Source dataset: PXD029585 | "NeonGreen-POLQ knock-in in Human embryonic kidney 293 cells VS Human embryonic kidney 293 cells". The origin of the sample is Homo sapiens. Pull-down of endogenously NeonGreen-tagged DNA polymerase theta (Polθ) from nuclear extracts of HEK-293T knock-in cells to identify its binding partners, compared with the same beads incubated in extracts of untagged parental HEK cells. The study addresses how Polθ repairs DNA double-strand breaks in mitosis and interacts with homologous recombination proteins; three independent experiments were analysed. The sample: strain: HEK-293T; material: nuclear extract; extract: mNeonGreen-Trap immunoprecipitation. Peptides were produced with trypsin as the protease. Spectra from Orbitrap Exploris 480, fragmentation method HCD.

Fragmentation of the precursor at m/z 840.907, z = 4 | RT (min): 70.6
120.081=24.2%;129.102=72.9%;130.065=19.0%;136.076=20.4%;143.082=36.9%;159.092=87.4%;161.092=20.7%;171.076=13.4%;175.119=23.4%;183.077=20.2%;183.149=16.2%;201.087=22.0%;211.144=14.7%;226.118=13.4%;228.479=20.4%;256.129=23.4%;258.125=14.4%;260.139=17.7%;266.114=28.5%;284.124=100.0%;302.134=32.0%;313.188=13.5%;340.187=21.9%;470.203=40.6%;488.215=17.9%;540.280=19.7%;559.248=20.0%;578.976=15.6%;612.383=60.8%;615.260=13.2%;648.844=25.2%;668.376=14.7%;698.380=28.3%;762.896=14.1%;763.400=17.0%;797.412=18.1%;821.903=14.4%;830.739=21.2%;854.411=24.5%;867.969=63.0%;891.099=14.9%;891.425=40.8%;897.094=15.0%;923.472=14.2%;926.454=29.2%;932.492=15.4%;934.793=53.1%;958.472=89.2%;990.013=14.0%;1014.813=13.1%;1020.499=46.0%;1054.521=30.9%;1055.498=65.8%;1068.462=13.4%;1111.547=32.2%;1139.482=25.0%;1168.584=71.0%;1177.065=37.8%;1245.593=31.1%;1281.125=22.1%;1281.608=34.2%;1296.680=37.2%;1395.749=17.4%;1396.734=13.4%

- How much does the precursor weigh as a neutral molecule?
  3359.599 Da, where the mass equals 4 times (m/z − 1.00728).

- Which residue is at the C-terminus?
  Arginine, R.

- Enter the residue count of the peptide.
  It contains 28 residues.

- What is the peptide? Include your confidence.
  {"(+42.01)-ASTWAIQAHMDQDEPLEVKIEEEKYTTR": 0.99}

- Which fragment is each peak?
  Imm-Y 136.076, Imm-W 159.092, y1 175.119, b2-H2O 183.077, int PL-CO 183.149, b2 201.087, int PL 211.144, int WA 258.125, b3-H2O 284.124, b3 302.134, int AIQ 313.188, int EPL 340.187, b4-H2O 470.203, b4 488.215, y4 540.280, b5 559.248, y14+++ 578.976, y10++ 648.844, y5 668.376, y11++ 698.380, y12++ 762.896, y12++ isotope 763.400, y6 797.412, y20+++ 830.739, y21+++ 854.411, y14++ 867.969, y22+++ 897.094, y15-H2O++ 923.472, y7 926.454, y15++ 932.492, y23+++ 934.793, y24+++ 958.472, y16++ 990.013, y25+++ 1020.499, y8 1055.498, y18++ 1111.547, y9 1168.584, y19++ 1177.065, y20++ 1245.593, y21++ 1281.125, y10 1296.680, y11 1395.749

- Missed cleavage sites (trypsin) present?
  It contains 2, located after K19 and K24.